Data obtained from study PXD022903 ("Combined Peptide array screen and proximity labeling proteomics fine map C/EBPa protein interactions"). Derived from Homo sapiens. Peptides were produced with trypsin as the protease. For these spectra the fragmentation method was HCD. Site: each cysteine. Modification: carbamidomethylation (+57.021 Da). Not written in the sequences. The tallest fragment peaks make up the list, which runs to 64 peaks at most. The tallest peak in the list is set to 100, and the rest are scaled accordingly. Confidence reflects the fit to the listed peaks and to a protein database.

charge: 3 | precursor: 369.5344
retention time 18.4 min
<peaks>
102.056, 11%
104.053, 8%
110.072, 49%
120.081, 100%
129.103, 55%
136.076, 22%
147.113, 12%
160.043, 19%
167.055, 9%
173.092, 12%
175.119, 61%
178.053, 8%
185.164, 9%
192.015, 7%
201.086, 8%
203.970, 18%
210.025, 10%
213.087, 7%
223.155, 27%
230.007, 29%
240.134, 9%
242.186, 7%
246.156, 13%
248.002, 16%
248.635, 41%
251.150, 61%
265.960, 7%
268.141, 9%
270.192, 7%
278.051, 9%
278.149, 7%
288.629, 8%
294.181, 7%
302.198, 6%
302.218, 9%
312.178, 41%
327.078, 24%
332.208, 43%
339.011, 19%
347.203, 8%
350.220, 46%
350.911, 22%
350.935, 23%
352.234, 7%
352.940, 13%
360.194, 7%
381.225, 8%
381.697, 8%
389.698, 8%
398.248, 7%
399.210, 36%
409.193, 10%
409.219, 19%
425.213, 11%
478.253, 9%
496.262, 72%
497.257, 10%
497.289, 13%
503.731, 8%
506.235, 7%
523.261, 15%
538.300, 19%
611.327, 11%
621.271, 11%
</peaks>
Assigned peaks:
* 175.119 = y1 +R
* 312.178 = y2 +H
* 399.210 = y3 +S
* 496.262 = y4 +P
* 248.635 = y4^2
* 251.150 = b2 +HL
* 350.220 = b3 +V
* 497.289 = b4 +F
* 611.327 = b5 +N
* 478.253 = y4-H2O
* 332.208 = b3-H2O
* 389.698 = b7-NH3^2
* 223.155 = a2
* 110.072 = imm H
* 120.081 = imm F
Candidates, best first: {"HLVFNPSHR": "near certain"}
Mods: none
Mass error: +2.9 ppm
Matched intensity: 50%
Bonds covered: 7 of 8
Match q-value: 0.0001
Source protein: Pogo transposable element with ZNF domain (POGZ, Q7Z3K3)
Order taken from the database: H1-L2